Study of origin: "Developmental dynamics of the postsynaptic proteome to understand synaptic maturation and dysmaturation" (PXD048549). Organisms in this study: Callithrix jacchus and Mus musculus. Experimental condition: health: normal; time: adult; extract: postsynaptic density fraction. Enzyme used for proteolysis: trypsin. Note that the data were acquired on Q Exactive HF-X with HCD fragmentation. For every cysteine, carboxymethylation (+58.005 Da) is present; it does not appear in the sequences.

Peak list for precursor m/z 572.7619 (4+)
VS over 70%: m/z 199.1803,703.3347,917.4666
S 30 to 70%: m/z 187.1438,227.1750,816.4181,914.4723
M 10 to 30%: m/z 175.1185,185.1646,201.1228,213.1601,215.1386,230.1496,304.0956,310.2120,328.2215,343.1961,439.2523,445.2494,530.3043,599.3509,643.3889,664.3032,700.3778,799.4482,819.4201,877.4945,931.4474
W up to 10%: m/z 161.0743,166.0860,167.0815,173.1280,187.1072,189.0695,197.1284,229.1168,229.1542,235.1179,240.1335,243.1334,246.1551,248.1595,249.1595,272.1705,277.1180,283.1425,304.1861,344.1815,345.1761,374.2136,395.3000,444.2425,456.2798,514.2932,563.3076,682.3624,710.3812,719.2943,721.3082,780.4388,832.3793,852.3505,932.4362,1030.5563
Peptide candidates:
#1 QMEKDETVSDCSPHIANIGR, probability 90%
Calculated monoisotopic mass: 2287.0209 Da
Mass error: -1.0 ppm
Share of listed intensity explained: 9%
Bonds covered: 6 of 19
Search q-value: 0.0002
Order not fixed by the main ion series: Q1-V8, S9-S12, A16-G19
Ions assigned: y1 at 175.1185; y8^2+ at 439.2523; y5 at 530.3043; y6 at 643.3889; y12^2+ at 664.3032; y7 at 780.4388; y8 at 877.4945